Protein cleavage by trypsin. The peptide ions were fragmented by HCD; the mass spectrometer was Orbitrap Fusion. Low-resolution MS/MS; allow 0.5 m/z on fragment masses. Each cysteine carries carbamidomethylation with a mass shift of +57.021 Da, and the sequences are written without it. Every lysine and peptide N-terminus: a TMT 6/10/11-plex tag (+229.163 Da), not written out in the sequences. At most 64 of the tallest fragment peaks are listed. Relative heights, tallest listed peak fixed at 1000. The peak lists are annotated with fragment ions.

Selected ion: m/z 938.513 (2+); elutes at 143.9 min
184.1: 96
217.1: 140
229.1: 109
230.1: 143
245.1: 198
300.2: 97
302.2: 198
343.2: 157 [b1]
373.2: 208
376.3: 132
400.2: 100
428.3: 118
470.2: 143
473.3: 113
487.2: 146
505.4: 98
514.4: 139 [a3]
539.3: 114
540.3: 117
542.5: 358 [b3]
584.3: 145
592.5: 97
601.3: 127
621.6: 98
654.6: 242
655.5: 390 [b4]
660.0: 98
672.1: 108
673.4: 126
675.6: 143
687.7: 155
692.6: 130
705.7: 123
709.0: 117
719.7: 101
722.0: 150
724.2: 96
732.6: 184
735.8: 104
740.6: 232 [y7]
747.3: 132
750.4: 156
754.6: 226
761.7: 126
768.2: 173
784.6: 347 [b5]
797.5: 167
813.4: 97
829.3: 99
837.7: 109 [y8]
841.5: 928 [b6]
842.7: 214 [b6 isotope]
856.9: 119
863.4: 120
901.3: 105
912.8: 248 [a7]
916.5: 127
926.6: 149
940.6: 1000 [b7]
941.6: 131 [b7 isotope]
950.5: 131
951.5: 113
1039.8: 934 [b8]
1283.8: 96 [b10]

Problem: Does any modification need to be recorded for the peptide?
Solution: No.

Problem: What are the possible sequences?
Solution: LAQIEGVVPFGANNAF
Reliability: 99%

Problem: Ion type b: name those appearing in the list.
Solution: b1, b3, b4, b5, b6, b7, b8 and b10.

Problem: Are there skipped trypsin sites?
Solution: None present.

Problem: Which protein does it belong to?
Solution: Helicase-like transcription factor (HLTF, Q14527), residues 127 to 142.

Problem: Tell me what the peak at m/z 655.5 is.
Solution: The ion observed at m/z 655.5 is b4. It represents the first 4 residues (LAQI), charge 1+.